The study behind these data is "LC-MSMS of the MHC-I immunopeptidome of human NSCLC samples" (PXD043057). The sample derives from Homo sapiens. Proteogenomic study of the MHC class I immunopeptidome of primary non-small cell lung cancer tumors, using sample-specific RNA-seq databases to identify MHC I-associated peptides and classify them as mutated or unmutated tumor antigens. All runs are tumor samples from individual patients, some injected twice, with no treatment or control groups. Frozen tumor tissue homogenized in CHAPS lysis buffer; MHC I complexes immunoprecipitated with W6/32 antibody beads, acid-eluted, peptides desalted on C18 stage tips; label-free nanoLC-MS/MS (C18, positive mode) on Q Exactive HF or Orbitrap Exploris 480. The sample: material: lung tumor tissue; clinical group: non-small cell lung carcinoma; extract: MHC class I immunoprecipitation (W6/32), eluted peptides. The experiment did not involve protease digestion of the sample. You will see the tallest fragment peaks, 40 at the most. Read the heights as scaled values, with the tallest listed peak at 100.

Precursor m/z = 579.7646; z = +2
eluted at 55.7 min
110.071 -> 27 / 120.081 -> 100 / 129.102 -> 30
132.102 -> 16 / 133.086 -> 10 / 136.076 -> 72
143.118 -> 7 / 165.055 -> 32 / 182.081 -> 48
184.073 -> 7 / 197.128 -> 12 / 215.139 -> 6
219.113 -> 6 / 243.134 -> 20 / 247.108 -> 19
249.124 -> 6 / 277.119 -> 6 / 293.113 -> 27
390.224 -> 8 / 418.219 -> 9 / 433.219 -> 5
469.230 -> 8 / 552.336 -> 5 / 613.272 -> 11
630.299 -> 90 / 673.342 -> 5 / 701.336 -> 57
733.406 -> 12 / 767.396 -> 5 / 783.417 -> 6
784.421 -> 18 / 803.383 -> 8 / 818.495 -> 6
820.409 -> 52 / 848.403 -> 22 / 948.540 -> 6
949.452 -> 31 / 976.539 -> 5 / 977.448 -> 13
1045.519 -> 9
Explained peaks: 120.081 imm. F, 136.076 imm. Y, 182.081 y1, 219.113 int(AF), 249.124 int(FE-CO), 277.119 int(FE), 293.113 y2-H2O, 390.224 a3, 418.219 b3, 613.272 b5-NH3, 630.299 b5, 673.342 a6, 701.336 b6, 820.409 a7, 848.403 b7, 949.452 a8, 977.448 b8
Sequence: RNFPDAFEY
Confidence: almost certain
Lower-ranked matches: none found
PTMs: none
Calculated mass: 1157.5142 Da
Precursor error: +0.4 ppm
Intensity explained: 67%
Bond coverage: 5 of 8
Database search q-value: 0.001
Taxon: Homo sapiens
Neutral mass: 1157.515 Da
Order not shown by the fragments: R1-F3, P4-D5